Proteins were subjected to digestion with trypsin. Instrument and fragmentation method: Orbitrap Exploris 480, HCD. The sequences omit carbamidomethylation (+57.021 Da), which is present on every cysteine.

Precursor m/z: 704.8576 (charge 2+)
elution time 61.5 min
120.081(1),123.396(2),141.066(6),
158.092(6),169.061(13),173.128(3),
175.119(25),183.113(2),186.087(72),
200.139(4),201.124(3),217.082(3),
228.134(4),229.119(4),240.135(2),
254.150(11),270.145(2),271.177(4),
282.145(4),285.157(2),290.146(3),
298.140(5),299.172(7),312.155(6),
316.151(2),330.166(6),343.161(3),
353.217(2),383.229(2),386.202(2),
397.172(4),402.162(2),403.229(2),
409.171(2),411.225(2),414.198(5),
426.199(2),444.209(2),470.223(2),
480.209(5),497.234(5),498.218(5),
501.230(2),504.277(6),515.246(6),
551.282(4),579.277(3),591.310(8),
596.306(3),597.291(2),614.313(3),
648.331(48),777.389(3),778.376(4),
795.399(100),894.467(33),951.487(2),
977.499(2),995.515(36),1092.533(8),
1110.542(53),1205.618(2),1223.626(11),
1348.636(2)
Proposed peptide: ANIDTVFGSTLDR
Confidence: very strong, 99%
Other contenders: nothing close
Chemical formula: C60H97N17O22
Calculated mass: 1407.6994 Da
Share of listed intensity explained: 90%
Cleavages seen: 11 of 12
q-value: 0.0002
Peak assignments:
120.081(1) = imm(F),123.396(2) = unassigned,141.066(6) = unassigned,
158.092(6) = a2,169.061(13) = b2-NH3,173.128(3) = int. TV-CO,
175.119(25) = y1,183.113(2) = int. TV-H2O,186.087(72) = b2,
200.139(4) = int. NI-CO,201.124(3) = int. TV,217.082(3) = int. DT,
228.134(4) = int. NI,229.119(4) = int. ID,240.135(2) = unassigned,
254.150(11) = unassigned,270.145(2) = unassigned,271.177(4) = a3,
282.145(4) = b3-NH3,285.157(2) = unassigned,290.146(3) = y2,
298.140(5) = int. DTV-H2O,299.172(7) = b3,312.155(6) = int. IDT-H2O,
316.151(2) = int. DTV,330.166(6) = int. IDT,343.161(3) = int. NID,
353.217(2) = unassigned,383.229(2) = unassigned,386.202(2) = y3-NH3,
397.172(4) = b4-NH3,402.162(2) = unassigned,403.229(2) = y3,
409.171(2) = unassigned,411.225(2) = unassigned,414.198(5) = b4,
426.199(2) = unassigned,444.209(2) = int. NIDT,470.223(2) = unassigned,
480.209(5) = unassigned,497.234(5) = b5-H2O,498.218(5) = b5-NH3,
501.230(2) = unassigned,504.277(6) = y4,515.246(6) = b5,
551.282(4) = unassigned,579.277(3) = unassigned,591.310(8) = y5,
596.306(3) = b6-H2O,597.291(2) = b6-NH3,614.313(3) = b6,
648.331(48) = y6,777.389(3) = y7-H2O,778.376(4) = y7-NH3,
795.399(100) = y7,894.467(33) = y8,951.487(2) = unassigned,
977.499(2) = y9-H2O,995.515(36) = y9,1092.533(8) = y10-H2O,
1110.542(53) = y10,1205.618(2) = y11-H2O,1223.626(11) = y11,
1348.636(2) = unassigned